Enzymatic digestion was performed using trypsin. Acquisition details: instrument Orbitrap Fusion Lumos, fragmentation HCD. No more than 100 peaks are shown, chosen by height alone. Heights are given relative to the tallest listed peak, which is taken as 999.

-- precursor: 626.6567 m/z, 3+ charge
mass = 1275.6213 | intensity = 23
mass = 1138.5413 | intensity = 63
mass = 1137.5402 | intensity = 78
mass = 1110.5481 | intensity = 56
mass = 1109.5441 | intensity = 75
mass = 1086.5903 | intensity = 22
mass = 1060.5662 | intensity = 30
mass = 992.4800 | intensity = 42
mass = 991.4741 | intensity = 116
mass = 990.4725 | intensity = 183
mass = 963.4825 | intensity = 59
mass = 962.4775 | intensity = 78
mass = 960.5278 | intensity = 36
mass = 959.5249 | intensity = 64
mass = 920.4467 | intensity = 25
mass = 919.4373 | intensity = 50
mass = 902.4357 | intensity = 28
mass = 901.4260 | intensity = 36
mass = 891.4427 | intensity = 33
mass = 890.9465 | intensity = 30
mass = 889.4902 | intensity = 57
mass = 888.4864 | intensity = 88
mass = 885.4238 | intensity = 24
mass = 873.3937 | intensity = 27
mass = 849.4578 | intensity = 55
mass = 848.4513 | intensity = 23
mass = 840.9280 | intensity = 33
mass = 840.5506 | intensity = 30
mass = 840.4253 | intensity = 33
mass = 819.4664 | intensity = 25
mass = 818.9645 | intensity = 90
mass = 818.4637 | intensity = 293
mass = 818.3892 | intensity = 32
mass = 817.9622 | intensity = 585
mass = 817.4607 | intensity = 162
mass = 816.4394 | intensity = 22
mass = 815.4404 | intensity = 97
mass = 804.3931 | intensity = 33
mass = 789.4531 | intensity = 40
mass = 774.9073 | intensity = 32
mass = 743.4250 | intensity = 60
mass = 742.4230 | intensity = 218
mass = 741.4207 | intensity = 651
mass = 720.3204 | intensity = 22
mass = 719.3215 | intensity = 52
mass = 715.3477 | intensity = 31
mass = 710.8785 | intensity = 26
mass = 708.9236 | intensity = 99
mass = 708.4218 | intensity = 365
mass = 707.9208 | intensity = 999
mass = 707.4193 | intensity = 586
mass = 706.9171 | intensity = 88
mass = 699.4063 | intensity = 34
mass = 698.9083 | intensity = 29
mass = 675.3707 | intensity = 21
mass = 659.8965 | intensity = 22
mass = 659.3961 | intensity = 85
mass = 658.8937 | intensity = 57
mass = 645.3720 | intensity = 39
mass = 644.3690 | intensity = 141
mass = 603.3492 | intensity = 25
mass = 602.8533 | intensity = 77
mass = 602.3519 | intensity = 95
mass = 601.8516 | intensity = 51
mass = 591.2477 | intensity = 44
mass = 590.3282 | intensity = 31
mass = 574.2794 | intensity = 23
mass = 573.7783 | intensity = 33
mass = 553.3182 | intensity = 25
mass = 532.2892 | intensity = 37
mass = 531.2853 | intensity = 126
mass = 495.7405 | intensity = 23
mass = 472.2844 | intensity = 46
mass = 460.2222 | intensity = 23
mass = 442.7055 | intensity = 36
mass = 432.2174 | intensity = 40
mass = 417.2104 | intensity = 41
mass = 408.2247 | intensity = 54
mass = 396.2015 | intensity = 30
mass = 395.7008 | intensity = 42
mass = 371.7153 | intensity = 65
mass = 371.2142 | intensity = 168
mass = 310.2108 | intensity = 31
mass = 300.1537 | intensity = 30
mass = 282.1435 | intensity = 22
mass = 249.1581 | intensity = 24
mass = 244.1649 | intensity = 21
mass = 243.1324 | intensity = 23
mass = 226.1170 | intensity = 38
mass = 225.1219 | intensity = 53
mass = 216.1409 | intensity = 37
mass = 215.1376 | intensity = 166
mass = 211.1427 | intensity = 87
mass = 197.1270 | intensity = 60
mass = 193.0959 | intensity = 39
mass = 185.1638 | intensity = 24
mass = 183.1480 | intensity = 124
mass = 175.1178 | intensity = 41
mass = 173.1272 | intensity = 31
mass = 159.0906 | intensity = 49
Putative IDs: {"WFRDNVTAFPLVQER": "99%"}
Calculated mass: 1876.9584 Da
Backbone bonds with an ion: 9 of 14
Explained peaks: 159.0906 (imm W) | 175.1178 (y1) | 310.2108 (int PLV) | 371.2142 (y6++) | 371.7153 (y6++ isotope) | 417.2104 (int TAFP) | 432.2174 (y3) | 460.2222 (b7++) | 495.7405 (b8++) | 531.2853 (y4) | 532.2892 (y4 isotope) | 644.3690 (y5) | 645.3720 (y5 isotope) | 719.3215 (b5) | 720.3204 (b5 isotope) | 741.4207 (y6) | 742.4230 (y6 isotope) | 743.4250 (y6 2nd isotope) | 818.3892 (b6) | 888.4864 (y7) | 889.4902 (y7 isotope) | 891.4427 (a7) | 901.4260 (b7-H2O) | 902.4357 (b7-H2O isotope) | 919.4373 (b7) | 920.4467 (b7 isotope) | 959.5249 (y8) | 960.5278 (y8 isotope) | 962.4775 (a8) | 963.4825 (a8 isotope) | 990.4725 (b8) | 991.4741 (b8 isotope) | 992.4800 (b8 2nd isotope) | 1060.5662 (y9) | 1109.5441 (a9) | 1110.5481 (a9 isotope) | 1137.5402 (b9) | 1138.5413 (b9 isotope)